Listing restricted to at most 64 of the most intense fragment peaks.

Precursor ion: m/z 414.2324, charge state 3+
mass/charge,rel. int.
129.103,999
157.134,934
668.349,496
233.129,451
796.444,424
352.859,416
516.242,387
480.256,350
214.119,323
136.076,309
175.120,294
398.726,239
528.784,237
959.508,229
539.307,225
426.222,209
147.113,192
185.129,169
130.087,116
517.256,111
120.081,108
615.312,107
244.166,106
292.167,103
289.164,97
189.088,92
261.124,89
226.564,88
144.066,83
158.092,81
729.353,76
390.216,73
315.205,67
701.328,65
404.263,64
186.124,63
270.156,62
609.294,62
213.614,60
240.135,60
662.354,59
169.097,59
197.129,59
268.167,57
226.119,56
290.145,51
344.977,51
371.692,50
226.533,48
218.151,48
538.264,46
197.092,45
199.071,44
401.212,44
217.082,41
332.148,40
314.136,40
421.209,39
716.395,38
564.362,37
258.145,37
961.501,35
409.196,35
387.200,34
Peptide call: ALPYKEIHNR, probability 0.99
Elemental formula: C56H89N17O15 | Intensity explained: 58% | Cleavages seen: 8 of 9 | Precursor neutral mass: 1239.675 Da
Peaks accounted for:
136.076 Imm-Y
157.134 a2
158.092 y1-17
175.120 y1
185.129 b2
213.614 y3^2+
233.129 PY-28 internal
240.135 KE-18 internal
258.145 KE internal
261.124 PY internal
270.156 y4^2+
289.164 y2
292.167 YK internal
352.859 y8^3+
390.216 y6-17^2+
398.726 y6^2+
409.196 y3-17
421.209 YKE internal
426.222 y3
480.256 y7^2+
528.784 y8^2+
539.307 y4
668.349 y5
796.444 y6
959.508 y7

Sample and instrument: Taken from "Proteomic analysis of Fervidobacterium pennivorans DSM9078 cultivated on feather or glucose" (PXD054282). The origin of the sample is Fervidobacterium pennivorans DSM 9078. Sample details: strain: DSM 9078; genome: CP003260. Proteolytic enzyme: trypsin. Mass spectrometer: Orbitrap Exploris 480.